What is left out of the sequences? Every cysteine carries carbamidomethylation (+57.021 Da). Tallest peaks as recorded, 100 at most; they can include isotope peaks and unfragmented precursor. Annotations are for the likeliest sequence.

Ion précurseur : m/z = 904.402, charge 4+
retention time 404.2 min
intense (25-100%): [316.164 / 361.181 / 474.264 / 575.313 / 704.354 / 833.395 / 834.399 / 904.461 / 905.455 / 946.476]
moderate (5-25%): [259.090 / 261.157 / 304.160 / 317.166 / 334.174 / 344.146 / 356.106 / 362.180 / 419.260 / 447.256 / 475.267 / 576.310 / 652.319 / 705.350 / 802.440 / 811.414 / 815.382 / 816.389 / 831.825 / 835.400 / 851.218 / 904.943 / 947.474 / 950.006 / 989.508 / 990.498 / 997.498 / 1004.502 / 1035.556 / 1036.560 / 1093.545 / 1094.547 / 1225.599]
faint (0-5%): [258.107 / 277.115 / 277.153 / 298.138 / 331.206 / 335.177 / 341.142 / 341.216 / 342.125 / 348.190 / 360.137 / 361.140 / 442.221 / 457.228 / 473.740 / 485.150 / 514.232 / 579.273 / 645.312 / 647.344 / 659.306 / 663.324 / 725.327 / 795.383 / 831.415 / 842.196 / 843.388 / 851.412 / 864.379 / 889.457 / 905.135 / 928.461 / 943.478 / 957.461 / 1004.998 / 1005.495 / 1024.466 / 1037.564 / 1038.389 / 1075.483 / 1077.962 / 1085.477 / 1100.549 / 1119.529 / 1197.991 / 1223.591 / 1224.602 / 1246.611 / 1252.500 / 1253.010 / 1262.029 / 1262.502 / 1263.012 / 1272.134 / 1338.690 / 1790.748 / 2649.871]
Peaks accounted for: y2 304.160 | y3 361.181 | y4 474.264 | y5 575.313 | y6 704.354 | y7 833.395 | y8 946.476 | y8++ 473.740 | y9 1093.545 | b3 334.174 | b4 447.256 | b6 663.324 | y7-H2O 815.382 | y8-H2O 928.461 | b3-H2O 316.164 | b22-H2O++ 1252.500 | a4 419.260 | int EE 259.090 | int FI 261.157 | int EF 277.115 | int TEE-H2O 342.125 | int SFI 348.190 | int TEE 360.137 | b3-H2O M+1 317.166 | b3 M+1 335.177 | y4 M+1 475.267 | y7-H2O M+1 816.389 | y7 M+1 834.399 | y7 M+2 835.400 | y8 M+1 947.474 | y9 M+1 1094.547 | b22-H2O++ M+1 1253.010
Proposed sequence: VSFISESETDDQNHSITEEEDEFIEETIGER
Probability: 0.90
PTMs: none | Formula: C151H228N38O65 | Calculated monoisotopic mass: 3613.5704 Da | Order taken from the database: V1-F3, S5-E6, S7-E22, E30-R31

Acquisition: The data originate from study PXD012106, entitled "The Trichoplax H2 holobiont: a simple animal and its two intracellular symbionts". Taxonomy: Trichoplax sp. H2. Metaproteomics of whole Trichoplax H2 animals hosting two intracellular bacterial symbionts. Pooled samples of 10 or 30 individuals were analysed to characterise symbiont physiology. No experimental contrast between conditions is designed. Sample conditions: material: whole animals. Proteins were subjected to digestion with trypsin. Fragmentation by HCD; spectra measured on Q Exactive.